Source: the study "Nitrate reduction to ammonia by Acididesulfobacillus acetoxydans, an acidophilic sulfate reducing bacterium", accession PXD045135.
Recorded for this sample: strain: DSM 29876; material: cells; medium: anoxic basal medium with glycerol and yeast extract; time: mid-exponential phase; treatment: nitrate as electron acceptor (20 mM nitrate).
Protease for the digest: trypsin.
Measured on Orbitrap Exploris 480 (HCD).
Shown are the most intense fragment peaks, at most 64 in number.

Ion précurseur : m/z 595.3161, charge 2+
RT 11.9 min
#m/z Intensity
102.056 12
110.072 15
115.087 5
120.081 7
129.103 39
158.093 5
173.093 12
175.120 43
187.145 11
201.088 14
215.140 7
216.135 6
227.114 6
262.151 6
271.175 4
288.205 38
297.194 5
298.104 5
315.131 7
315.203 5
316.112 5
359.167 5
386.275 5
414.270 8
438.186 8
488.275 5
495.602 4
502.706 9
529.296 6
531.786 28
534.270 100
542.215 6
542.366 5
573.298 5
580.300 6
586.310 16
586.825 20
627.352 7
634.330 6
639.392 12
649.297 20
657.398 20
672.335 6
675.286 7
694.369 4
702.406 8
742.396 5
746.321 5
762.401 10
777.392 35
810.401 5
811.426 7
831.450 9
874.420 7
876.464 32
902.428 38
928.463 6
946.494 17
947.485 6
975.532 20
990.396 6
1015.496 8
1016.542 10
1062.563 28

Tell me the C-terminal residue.
Arginine [R].

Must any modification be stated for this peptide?
The answer is no.

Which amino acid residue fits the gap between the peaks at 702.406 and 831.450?
Observed difference: 129.044. Matching residue: glutamate (E). Residue mass: 129.043.

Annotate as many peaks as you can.
102.056 imm. E, 158.093 y1-NH3, 175.120 y1, 227.114 b2-NH3, 271.175 y2-NH3, 288.205 y2, 359.167 b3, 542.215 b5-NH3, 586.310 p-H2O 2+, 672.335 b6, 702.406 y6, 831.450 y7, 902.428 b8, 928.463 y8-H2O, 946.494 y8, 1015.496 b9

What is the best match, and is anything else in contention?
SRDEAITELR
Probability correct: 99%
Not ruled out: none in contention
Probable co-eluting peptide: KSVVKDPFDR, charge 2, m/z 595.83; its peaks: 216.135 b2, 315.203 b3, 414.270 b4, 534.270 y4, 542.366 b5, 649.297 y5, 657.398 b6, 777.392 y6, 876.464 y7, 975.532 y8, 1016.542 b9, 1062.563 y9